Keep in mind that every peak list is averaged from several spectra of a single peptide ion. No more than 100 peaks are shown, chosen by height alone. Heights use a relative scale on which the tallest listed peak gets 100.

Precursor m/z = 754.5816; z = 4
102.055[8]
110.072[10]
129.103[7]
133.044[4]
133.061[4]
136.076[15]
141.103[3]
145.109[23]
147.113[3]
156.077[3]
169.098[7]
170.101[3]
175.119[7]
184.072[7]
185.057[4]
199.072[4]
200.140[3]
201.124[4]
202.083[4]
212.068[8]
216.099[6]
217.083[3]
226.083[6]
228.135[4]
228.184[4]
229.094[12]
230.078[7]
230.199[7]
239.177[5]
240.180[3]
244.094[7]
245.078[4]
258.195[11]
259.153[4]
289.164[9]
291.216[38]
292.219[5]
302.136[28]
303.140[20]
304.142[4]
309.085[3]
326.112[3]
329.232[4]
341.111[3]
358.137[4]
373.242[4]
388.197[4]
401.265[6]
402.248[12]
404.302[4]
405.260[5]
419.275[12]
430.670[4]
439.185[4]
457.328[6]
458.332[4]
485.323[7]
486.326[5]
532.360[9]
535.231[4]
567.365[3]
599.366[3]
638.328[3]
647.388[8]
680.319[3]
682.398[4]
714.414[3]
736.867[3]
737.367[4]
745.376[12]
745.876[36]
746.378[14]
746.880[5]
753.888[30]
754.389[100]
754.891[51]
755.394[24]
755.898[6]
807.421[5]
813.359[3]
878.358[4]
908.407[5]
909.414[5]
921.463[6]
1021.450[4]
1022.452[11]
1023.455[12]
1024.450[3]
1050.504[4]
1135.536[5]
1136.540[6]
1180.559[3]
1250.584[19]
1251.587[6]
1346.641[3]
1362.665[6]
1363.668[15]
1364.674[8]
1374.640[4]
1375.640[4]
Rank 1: [iTRAQ4plex]-NEM[Oxidation]NNNLNNEFNNNEENC[Carbamidomethyl]DIQK[iTRAQ4plex] - 90%
Modifications: an iTRAQ 4-plex tag on the N-terminus, oxidation on M3, carbamidomethylation on C18 and an iTRAQ 4-plex tag on K22
Chemical formula: C114[13C]6H187N37[15N]2O48S2
Calculated mass: 3014.2974 Da
Share of listed intensity explained: 18%
Stretches of unproven order: N4-E15
Fragment matches:
ion	m/z
y1+	291.216
y2+	419.275
y3+	532.360
y4+	647.388
y5+	807.421
y6+	921.463
y7+	1050.504
b1+	259.153
b2+	388.197
b3+	535.231
y2-H2O+	401.265
y2-NH3+	402.248
b6-CH4SO+	813.359
E immonium	102.055
C(cam) immonium	133.044
tag ion	145.109
y1+ M+1	292.219

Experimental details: Organism of origin: Plasmodium falciparum. Fragmentation by HCD.